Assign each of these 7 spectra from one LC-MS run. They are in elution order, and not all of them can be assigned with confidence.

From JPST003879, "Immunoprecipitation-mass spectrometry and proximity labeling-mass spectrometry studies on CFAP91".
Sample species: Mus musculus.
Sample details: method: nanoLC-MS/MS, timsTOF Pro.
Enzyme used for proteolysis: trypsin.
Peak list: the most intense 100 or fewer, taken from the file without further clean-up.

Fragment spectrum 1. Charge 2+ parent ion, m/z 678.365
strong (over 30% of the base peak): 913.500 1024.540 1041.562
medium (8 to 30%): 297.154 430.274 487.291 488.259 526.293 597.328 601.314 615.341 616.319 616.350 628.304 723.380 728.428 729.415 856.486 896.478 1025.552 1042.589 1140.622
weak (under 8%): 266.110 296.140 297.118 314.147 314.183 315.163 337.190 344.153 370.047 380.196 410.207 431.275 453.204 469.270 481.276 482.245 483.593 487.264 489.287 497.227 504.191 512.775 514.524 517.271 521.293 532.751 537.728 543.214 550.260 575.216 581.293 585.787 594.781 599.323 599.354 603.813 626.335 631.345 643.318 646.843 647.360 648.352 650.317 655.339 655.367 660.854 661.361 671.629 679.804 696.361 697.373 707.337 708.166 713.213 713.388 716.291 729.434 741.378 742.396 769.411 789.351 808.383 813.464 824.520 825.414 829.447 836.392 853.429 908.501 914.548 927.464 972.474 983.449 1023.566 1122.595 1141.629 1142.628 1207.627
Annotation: {"430.27": "y(4)", "487.29": "y(5)", "615.34": "y(6)", "728.43": "y(7)", "856.49": "y(8)", "913.50": "y(9)", "1041.56": "y(10)", "521.29": "y(10)++", "1140.62": "y(11)", "315.16": "b(3)", "628.30": "b(6)", "741.38": "b(7)", "1122.60": "b(11)", "469.27": "y(5)-H2O", "597.33": "y(6)-H2O", "896.48": "y(9)-NH3", "1023.57": "y(10)-H2O", "1024.54": "y(10)-NH3", "512.78": "y(10)-NH3++", "297.15": "b(3)-H2O", "482.25": "b(5)-H2O", "723.38": "b(7)-H2O", "713.39": "a(7)", "314.15": "int. QGQ", "431.28": "y(4) isotope", "616.35": "y(6) isotope", "729.43": "y(7) isotope", "1025.55": "y(10)-NH3 isotope", "1141.63": "y(11) isotope", "1142.63": "y(11) 2nd isotope"}
First choice: (cam)-GTVQGQLQGPVSK [fair, 70%]
Neutral mass: 1354.715 Da

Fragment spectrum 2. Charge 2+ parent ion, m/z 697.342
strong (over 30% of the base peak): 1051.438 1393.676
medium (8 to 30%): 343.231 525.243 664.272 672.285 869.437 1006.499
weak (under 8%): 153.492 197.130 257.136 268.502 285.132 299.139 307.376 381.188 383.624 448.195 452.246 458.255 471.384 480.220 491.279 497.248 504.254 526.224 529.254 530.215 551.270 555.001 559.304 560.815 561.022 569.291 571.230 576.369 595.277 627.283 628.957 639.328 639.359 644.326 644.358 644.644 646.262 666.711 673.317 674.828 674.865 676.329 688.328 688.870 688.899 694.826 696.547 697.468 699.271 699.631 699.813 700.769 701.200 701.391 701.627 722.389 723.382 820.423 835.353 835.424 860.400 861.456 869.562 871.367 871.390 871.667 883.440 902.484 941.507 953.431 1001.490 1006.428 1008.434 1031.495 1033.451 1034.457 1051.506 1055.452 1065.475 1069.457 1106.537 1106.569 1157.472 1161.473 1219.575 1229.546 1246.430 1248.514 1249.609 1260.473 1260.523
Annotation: {"343.23": "y(3)", "458.26": "y(4)", "559.30": "y(5)", "869.44": "y(7)", "1006.50": "y(8)", "1249.61": "y(11)", "525.24": "b(5)", "1051.44": "b(9)", "526.22": "b(9)++", "1229.55": "b(11)-H2O", "688.33": "precursor-H2O++", "381.19": "int. GSVH", "448.20": "int. HFY"}
First choice: (cam)-SGSVHFYTDPVK [tentative, 40%]
Neutral mass: 1392.669 Da

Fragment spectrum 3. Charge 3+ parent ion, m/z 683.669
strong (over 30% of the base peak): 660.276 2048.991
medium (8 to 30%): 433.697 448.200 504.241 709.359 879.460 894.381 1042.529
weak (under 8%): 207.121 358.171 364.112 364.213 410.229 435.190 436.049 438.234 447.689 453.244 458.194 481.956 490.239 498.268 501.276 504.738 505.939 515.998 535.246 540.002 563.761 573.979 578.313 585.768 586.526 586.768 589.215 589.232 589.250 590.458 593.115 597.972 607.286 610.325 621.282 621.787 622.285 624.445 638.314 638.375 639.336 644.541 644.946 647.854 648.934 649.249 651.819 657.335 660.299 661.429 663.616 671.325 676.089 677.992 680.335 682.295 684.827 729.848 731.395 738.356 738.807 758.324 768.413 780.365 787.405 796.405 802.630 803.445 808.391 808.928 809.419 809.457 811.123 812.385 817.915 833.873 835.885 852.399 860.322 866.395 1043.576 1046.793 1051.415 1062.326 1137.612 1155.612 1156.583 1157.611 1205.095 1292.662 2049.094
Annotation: {"638.31": "y(5)", "709.36": "y(6)", "879.46": "y(8)", "1042.53": "y(9)", "1155.61": "y(10)", "578.31": "y(10)++", "1292.66": "y(11)", "796.41": "y(14)++", "458.19": "b(3)", "589.23": "b(4)", "660.28": "b(5)", "894.38": "b(7)", "447.69": "b(7)++", "504.24": "b(8)++", "585.77": "b(9)++", "621.28": "b(10)++", "1137.61": "y(10)-H2O", "787.41": "y(14)-H2O++", "812.39": "b(14)-NH3++", "677.99": "precursor-NH3+++", "2048.99": "precursor", "621.79": "b(10)++ isotope", "622.29": "b(10)++ 2nd isotope"}
First choice: (cam)-REDMAPHIYAVAQTAYR [tentative, 50%]; or RED(cam)MAPHIYAVAQTAYR [speculative, 10%]; or RE(cam)DMAPHIYAVAQTAYR [speculative, 10%]
The peaks do not settle the modification site.
Neutral mass: 2047.985 Da

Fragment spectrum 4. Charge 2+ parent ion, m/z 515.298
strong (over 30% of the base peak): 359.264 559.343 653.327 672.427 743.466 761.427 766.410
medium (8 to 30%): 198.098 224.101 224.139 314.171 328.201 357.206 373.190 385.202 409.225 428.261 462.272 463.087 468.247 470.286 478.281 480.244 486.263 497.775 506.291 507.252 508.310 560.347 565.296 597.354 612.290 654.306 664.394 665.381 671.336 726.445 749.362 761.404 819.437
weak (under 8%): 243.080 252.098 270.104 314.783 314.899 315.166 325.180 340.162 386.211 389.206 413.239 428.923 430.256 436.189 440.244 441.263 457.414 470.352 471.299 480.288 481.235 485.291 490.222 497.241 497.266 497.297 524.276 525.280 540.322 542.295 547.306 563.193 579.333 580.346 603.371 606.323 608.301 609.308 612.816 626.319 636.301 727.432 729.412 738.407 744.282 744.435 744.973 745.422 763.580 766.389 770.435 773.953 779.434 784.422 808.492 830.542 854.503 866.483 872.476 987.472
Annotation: {"359.26": "y(3)", "559.34": "y(5)", "672.43": "y(6)", "743.47": "y(7)", "542.30": "b(5)", "671.34": "b(6)", "784.42": "b(7)", "328.20": "y(6)-NH3++", "726.45": "y(7)-NH3", "270.10": "b(2)-NH3", "340.16": "b(3)-H2O", "524.28": "b(5)-H2O", "653.33": "b(6)-H2O", "654.31": "b(6)-NH3", "766.41": "b(7)-H2O", "506.29": "precursor-H2O++", "314.17": "int. LAE", "413.24": "int. AELV", "560.35": "y(5) isotope"}
First choice: (cam)-QTALAELVK [fair, 65%]
Neutral mass: 1028.581 Da

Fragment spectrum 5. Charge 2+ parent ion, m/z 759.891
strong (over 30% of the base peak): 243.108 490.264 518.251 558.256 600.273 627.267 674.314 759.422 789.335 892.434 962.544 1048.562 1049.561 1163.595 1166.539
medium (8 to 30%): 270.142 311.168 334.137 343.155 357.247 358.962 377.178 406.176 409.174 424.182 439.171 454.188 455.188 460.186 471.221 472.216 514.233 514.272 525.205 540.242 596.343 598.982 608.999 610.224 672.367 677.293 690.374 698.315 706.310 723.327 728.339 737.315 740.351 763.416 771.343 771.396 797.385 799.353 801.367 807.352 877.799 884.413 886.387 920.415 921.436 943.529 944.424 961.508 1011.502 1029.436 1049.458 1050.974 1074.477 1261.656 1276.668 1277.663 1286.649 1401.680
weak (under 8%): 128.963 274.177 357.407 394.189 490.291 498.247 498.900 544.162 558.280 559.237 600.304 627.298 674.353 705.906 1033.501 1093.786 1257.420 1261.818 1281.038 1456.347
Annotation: {"357.25": "y(3)", "1048.56": "y(10)", "1163.60": "y(11)", "1276.67": "y(12)", "243.11": "b(2)", "471.22": "b(4)", "558.26": "b(5)", "944.42": "b(9)", "943.53": "y(9)-H2O", "454.19": "b(4)-NH3", "540.24": "b(5)-H2O", "627.27": "b(6)-H2O", "740.35": "b(7)-H2O", "797.39": "b(8)-H2O", "1074.48": "b(10)-NH3", "334.14": "int. GEF", "1049.56": "y(10) isotope", "1277.66": "y(12) isotope"}
First choice: (cam)-ANIDSSIGEFAIPK [tentative, 40%]
Neutral mass: 1517.767 Da

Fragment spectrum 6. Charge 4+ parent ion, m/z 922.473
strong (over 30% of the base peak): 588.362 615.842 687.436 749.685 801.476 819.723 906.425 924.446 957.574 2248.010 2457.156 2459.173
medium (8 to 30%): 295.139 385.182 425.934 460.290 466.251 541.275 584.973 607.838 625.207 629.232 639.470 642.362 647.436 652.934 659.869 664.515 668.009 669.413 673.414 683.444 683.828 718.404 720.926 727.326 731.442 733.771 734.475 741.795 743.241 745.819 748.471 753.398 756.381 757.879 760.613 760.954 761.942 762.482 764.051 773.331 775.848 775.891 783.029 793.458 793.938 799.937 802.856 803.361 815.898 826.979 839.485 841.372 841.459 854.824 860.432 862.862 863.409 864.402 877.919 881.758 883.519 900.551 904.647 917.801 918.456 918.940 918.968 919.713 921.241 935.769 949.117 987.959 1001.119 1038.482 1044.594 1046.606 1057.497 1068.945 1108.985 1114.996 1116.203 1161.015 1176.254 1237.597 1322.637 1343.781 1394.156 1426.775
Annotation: {"588.36": "y(6)", "687.44": "y(7)", "801.48": "y(8)", "900.55": "y(9)", "957.57": "y(10)", "1044.59": "y(11)", "615.84": "y(12)++", "1343.78": "y(13)", "720.93": "y(14)++", "749.69": "b(21)+++", "2457.16": "b(23)", "819.72": "b(23)+++", "881.76": "b(24)+++", "1394.16": "b(26)++", "1057.50": "b(30)+++", "883.52": "y(9)-NH3", "761.94": "y(15)-NH3++", "1115.00": "b(21)-H2O++", "541.28": "int. PIWSG"}
First choice: (cam)-LGVNPTSC(cam)HGWVLGEHGDSSVPIWSGVNVAGVTLK [speculative, 35%]
Neutral mass: 3685.863 Da

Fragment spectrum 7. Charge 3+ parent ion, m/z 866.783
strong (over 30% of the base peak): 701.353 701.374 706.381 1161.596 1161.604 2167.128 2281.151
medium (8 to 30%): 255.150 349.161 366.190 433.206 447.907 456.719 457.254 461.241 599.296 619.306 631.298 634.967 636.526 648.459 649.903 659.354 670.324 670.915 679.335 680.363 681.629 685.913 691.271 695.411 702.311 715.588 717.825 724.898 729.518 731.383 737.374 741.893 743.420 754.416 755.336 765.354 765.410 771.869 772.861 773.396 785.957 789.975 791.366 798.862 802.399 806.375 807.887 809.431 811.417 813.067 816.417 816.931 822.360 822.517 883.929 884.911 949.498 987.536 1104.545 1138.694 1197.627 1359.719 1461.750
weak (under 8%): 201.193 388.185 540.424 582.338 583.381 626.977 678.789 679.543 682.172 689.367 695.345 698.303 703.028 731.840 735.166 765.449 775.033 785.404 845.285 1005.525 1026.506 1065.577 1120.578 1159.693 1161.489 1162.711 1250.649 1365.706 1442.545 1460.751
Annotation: {"457.25": "y(5)", "701.37": "y(7)", "1161.60": "y(11)", "1359.72": "y(13)", "680.36": "y(13)++", "1460.75": "y(14)", "2281.15": "y(22)", "1197.63": "y(23)++", "433.21": "b(3)", "631.30": "b(5)", "456.72": "b(8)++", "811.42": "b(15)++", "949.50": "b(17)++", "255.15": "y(2)-NH3", "670.32": "b(6)-H2O", "1120.58": "b(10)-H2O", "802.40": "b(15)-H2O++", "883.93": "b(16)-H2O++", "461.24": "int. PSYL", "1461.75": "y(14) isotope"}
First choice: (cam)-FLDPTGSHLITPTPSYLPFGAGPR [tentative, 40%]
Neutral mass: 2597.327 Da